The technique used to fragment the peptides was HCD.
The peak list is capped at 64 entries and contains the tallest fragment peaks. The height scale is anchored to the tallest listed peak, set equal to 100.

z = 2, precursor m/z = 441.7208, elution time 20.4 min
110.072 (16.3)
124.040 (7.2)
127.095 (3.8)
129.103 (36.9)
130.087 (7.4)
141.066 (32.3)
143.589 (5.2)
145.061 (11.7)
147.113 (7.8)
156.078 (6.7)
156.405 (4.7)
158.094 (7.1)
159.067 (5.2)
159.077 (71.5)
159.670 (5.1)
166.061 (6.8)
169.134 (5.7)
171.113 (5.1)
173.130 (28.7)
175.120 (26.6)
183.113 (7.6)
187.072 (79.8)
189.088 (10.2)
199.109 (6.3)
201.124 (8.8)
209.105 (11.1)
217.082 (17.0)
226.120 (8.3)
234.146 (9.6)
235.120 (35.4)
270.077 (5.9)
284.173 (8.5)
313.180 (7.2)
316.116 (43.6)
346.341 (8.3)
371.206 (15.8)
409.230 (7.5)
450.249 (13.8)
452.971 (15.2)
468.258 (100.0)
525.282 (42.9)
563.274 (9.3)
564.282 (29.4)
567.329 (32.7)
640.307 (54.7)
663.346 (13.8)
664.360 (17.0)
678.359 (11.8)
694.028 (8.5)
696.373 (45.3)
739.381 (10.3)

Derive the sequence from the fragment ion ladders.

Precursor record: m/z 441.7208 | charge 2+ | neutral mass 881.427 Da.

Reading the y ions from the C-terminus, with water plus a proton (19.018) as the start:
y1 147.113: +128.095 = K
y2 234.146: +87.033 = S
y3 371.206: +137.060 = H
y4 468.258: +97.052 = P
y5 567.329: +99.071 = V
y6 696.373: +129.044 = E
Delta (MH+ - last y): 186.06 = a gap, perhaps W, or A + D, or E + G

Starting from a proton (1.007), the b series reads from the N-terminus:
b(n) 187.072: +186.065 = a gap, perhaps W, or A + D, or E + G
b(n) 316.116: +129.044 = E

Combined: [186.065 Da]EVPHSK. These steps give only the mass of each gap.

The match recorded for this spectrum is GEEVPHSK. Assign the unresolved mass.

- GE: calculated 186.064, observed 186.065
Peptide mass: 881.424 Da (calculated).

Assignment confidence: 99%
Interpreted peaks: 468.258 y4 | 187.072 b2 | 159.077 a2 | 696.373 y6 | 316.116 b3 | 129.103 y1-H2O | 235.120 internal-PH | 567.329 y5 | 110.072 H immonium | 371.206 y3 | 450.249 y4-H2O | 678.359 y6-H2O | 234.146 y2 | 226.120 y4-NH3++ | 147.113 y1 | 130.087 y1-NH3